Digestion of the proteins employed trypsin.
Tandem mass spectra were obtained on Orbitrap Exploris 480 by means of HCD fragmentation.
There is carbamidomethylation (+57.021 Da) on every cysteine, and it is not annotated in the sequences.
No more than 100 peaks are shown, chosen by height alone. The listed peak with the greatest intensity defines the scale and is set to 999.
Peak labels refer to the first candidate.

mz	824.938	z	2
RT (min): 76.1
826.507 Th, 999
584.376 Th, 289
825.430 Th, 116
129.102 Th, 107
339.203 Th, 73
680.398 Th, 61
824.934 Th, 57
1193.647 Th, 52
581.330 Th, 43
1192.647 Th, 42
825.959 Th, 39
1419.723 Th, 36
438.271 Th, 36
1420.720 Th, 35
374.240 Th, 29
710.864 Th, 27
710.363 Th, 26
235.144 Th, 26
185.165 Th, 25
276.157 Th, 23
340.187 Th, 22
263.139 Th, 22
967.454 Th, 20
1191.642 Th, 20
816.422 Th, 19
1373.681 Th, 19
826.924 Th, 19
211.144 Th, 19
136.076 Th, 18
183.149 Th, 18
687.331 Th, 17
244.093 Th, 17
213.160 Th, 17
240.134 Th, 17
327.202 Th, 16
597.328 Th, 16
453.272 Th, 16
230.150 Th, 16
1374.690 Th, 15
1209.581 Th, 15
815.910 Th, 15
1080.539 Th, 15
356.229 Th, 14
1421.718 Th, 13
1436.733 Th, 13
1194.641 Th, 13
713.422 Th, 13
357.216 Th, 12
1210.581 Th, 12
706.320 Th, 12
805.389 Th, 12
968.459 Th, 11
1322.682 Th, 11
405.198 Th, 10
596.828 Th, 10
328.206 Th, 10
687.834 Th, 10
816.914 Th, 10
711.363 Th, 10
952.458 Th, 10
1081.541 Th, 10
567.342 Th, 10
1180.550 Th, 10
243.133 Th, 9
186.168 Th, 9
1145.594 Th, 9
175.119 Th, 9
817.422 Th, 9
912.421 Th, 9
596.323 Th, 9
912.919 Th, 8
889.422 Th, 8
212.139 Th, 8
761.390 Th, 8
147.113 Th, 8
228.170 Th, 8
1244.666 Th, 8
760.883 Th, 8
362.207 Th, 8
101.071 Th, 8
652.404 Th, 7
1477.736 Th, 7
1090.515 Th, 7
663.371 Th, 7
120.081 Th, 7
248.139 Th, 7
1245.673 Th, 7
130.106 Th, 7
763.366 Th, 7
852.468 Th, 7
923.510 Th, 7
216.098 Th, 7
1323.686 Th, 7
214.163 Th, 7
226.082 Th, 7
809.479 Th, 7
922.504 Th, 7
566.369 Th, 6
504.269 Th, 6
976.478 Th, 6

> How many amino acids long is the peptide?
It has 14 residues.

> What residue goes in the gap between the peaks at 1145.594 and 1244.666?
The interval measures 99.072 and matches valine (V), residue mass 99.068.

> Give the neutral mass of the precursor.
1647.861 Da, i.e. (m/z − 1.00728) × 2.

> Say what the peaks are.
276.157	y2
405.198	y3
504.269	y4
763.366	y6
967.454	y8
1080.539	y9
1209.581	y10
1322.682	y11
1419.723	y12
710.363	y12(2+)
760.883	y13(2+)
230.150	b2
327.202	b3
1145.594	b10
1244.666	b11
212.139	b2-H2O
816.422	precursor-NH3(2+)
824.934	precursor(2+)
101.071	imm. Q
120.081	imm. F
710.864	y12(2+)+i
711.363	y12(2+)+2i
761.390	y13(2+)+i
968.459	y8+i
1081.541	y9+i
1210.581	y10+i
1245.673	b11+i
1323.686	y11+i
1420.720	y12+i
1421.718	y12+2i

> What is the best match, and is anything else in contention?
KTPLELGFMQVEKE
Conf.: 0.99
Other contenders: none in contention
Another precursor seems to contribute: YVVMSAPSKDDTPMFVCGVNEK/3 at m/z 825.38, with y1 147.113, b2 263.139, b3 362.207, y6 706.320, y7 805.389, y8 952.458, y10 1180.550